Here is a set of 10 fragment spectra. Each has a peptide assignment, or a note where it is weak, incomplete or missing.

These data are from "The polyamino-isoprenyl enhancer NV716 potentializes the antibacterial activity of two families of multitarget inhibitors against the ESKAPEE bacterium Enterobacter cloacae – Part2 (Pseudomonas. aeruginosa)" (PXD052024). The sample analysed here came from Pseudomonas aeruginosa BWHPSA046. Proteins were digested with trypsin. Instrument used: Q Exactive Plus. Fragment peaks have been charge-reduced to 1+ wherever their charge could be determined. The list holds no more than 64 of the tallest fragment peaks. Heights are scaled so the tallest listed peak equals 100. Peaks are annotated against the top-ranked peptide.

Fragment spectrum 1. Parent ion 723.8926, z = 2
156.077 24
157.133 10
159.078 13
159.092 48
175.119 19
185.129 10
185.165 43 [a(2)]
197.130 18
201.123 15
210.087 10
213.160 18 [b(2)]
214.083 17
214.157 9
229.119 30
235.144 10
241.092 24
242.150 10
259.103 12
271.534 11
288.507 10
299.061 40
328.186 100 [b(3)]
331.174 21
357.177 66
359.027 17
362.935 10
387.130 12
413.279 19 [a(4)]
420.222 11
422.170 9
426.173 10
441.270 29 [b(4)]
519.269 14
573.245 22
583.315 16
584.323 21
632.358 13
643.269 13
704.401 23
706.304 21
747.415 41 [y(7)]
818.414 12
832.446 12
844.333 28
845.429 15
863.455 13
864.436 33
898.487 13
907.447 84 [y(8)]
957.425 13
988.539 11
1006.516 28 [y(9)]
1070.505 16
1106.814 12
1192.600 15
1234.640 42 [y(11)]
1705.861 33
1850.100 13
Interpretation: VIDLVC(cam)PFAKGGK(carb)
Reliability: speculative, 30%
Runners-up: VIDLVC(cam)PFAK(carb)GGK (speculative, 10%); something else (tentative, 60%)
Too few site-determining ions to place the modification firmly.

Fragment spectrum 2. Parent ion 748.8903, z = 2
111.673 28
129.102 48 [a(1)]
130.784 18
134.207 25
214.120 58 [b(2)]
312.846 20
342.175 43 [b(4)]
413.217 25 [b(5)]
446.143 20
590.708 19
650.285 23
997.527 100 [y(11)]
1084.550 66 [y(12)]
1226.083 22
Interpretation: (cam)-VGAGASPAPASTSAAPK
Reliability: speculative, 35%
Runners-up: something else (fair, 65%)

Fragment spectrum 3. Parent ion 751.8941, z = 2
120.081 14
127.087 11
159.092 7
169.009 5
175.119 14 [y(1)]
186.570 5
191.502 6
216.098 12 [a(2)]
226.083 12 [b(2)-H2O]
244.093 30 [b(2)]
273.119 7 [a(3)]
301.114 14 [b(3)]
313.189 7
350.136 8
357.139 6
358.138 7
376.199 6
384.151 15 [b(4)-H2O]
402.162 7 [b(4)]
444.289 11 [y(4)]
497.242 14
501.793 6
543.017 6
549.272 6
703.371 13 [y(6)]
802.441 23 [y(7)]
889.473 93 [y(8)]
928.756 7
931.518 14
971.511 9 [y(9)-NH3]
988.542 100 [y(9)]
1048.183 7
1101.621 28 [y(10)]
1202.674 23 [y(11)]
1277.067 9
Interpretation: NEGTIVSVSD(cam)GIVR
Reliability: fair, 70%
Runners-up: something else (speculative, 30%)

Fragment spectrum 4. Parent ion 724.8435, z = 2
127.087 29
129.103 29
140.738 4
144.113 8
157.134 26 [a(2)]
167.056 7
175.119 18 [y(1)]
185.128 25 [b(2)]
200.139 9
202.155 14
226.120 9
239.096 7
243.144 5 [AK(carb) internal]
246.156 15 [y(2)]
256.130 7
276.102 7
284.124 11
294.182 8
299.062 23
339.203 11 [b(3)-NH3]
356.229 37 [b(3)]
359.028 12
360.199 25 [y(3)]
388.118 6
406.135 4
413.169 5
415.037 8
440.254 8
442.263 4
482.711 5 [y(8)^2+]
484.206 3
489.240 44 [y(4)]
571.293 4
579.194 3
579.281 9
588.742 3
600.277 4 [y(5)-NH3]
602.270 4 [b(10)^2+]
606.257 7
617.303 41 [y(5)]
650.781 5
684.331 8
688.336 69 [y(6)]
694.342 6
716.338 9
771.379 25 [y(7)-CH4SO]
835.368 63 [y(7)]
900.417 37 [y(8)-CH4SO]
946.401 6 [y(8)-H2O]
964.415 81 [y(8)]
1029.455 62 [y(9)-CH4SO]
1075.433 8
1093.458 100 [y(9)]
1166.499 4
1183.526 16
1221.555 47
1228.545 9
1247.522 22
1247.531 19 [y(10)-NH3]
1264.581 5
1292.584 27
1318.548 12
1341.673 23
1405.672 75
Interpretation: IAK(carb)EEM(ox)AQENAR
Reliability: good, 90%
Modifications: carbamylation on K3 and oxidation on M6 | Monoisotopic mass: 1447.6725 Da | Share of listed intensity explained: 58% | Protein match: Cysteine desulfurase IscS (iscS, Q9HXI8) | Order not shown by the fragments: I1-A2

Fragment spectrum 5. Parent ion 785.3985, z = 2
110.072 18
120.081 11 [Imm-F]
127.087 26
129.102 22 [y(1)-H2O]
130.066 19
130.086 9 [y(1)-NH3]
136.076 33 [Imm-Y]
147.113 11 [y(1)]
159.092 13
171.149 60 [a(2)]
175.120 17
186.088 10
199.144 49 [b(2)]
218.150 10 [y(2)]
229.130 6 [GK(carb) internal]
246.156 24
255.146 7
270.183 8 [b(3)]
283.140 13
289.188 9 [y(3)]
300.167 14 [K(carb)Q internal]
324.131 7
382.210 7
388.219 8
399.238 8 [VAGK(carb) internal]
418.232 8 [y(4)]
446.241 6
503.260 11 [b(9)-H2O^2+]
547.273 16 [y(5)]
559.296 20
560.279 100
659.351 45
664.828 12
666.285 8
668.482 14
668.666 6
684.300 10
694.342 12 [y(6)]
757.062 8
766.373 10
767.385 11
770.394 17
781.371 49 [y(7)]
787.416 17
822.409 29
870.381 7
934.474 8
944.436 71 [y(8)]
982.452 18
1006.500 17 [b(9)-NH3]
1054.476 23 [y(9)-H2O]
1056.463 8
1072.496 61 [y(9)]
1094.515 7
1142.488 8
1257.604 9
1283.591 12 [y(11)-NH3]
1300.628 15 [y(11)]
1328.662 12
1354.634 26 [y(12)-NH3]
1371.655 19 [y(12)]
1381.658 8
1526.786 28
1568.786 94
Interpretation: VVAGK(carb)QYSFEEAAK
Reliability: good, 90%
Modifications: carbamylation on K5 | Monoisotopic mass: 1568.7835 Da | Share of listed intensity explained: 46% | Protein match: Large ribosomal subunit protein uL1 (rplA, Q9HWC6) | Order not shown by the fragments: G4-K5

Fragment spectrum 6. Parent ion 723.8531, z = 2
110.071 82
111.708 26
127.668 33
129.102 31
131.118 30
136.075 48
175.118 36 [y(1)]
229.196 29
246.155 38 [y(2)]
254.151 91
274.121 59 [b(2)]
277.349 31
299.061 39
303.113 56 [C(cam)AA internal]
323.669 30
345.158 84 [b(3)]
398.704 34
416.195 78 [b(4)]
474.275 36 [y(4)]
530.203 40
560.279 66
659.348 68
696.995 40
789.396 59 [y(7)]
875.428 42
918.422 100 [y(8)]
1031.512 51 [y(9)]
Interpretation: IC(cam)AALEAEDGK(carb)AR
Reliability: good, 85%
Runners-up: something else (speculative, 15%)
Modifications: carbamidomethylation on C2 and carbamylation on K11 | Monoisotopic mass: 1445.6933 Da | Share of listed intensity explained: 44% | Protein match: Oxygen-dependent coproporphyrinogen-III oxidase (hemF, P43898) | Order not shown by the fragments: I1-C2, A7-D9, G10-K11

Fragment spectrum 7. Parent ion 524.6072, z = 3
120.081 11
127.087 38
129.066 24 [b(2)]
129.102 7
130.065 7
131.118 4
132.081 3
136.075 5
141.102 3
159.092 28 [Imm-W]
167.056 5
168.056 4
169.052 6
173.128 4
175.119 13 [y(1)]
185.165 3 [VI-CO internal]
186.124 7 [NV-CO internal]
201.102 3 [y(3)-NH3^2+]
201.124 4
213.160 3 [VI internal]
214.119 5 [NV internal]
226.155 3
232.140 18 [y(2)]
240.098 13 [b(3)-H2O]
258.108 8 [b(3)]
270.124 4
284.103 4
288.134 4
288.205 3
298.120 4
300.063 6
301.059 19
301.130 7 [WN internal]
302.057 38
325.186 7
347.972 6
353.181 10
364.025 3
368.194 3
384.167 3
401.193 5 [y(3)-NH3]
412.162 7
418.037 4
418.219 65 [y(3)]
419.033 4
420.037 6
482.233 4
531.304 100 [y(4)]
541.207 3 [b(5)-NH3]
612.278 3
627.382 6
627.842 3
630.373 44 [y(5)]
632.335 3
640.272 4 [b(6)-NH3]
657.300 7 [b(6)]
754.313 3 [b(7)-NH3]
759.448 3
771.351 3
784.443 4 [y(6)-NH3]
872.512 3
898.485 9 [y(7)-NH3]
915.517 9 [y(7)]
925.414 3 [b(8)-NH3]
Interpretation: GAEWNVNK(carb)VIWGR
Reliability: good, 90%
Modifications: carbamylation on K8 | Monoisotopic mass: 1570.8005 Da | Share of listed intensity explained: 59% | Protein match: Pyruvate dehydrogenase E1 component (aceE, Q59637) | Order not shown by the fragments: G1-A2, W4-V6, N7-K8

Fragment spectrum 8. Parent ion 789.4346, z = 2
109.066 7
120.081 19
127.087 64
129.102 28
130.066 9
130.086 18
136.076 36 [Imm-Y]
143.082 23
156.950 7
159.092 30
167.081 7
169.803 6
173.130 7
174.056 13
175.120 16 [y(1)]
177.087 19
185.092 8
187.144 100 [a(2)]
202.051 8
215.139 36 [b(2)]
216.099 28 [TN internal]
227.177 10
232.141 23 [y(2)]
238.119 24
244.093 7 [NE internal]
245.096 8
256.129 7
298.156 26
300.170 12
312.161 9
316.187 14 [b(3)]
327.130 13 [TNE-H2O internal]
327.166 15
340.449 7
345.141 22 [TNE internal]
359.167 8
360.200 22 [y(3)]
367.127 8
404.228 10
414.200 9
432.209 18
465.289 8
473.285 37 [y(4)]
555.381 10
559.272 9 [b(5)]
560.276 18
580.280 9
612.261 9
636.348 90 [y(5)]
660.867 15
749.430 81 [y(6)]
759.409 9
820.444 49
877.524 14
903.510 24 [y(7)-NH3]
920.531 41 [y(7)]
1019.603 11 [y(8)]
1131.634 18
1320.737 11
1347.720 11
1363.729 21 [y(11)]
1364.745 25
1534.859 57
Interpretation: TITNEVK(carb)LYLQGR
Reliability: good, 90%
Modifications: carbamylation on K7 | Monoisotopic mass: 1576.8573 Da | Share of listed intensity explained: 47% | Order not shown by the fragments: T1-I2, N4-E5

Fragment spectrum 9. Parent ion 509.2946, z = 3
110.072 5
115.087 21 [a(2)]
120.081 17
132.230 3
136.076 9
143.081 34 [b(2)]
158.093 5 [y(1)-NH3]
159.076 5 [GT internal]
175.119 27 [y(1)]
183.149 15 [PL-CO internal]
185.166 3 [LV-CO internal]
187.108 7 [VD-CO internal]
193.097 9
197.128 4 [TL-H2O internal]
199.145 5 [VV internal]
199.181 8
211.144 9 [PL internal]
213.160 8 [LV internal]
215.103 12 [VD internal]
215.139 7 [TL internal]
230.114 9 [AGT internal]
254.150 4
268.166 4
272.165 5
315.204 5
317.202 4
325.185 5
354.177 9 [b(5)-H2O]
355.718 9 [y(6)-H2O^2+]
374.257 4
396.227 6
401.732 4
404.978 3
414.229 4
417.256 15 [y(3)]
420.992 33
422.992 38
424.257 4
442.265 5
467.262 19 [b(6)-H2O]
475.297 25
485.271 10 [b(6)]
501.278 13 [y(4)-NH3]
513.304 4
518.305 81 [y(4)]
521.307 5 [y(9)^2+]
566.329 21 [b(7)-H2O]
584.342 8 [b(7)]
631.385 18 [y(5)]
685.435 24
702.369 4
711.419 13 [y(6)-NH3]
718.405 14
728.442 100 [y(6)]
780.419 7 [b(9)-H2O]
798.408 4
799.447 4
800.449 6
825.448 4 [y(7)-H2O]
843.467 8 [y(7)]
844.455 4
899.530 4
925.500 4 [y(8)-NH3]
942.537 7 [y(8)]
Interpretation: AAAGTLVVDPLTAK(carb)R
Reliability: good, 90%
Modifications: carbamylation on K14 | Monoisotopic mass: 1524.8624 Da | Share of listed intensity explained: 66% | Protein match: Arginine N-succinyltransferase subunit beta (aruG, P80358) | Order not shown by the fragments: A3-L6, A13-K14

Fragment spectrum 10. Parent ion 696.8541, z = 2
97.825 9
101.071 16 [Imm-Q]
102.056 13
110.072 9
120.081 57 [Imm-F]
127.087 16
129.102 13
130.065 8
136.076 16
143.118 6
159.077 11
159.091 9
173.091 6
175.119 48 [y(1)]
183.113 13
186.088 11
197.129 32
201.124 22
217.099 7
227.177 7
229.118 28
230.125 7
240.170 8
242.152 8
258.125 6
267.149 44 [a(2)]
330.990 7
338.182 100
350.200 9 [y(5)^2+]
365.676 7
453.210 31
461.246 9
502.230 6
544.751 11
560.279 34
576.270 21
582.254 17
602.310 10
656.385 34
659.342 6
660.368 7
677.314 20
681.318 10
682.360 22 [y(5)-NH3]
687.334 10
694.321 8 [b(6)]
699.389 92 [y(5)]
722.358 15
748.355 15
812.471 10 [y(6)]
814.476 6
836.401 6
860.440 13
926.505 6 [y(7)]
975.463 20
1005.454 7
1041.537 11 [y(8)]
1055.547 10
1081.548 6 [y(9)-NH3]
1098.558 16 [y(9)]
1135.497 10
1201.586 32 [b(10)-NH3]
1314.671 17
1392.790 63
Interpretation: FFGDNLPQQK(carb)R
Reliability: good, 90%
Modifications: carbamylation on K10 | Monoisotopic mass: 1391.6946 Da | Share of listed intensity explained: 32% | Order not shown by the fragments: P7-K10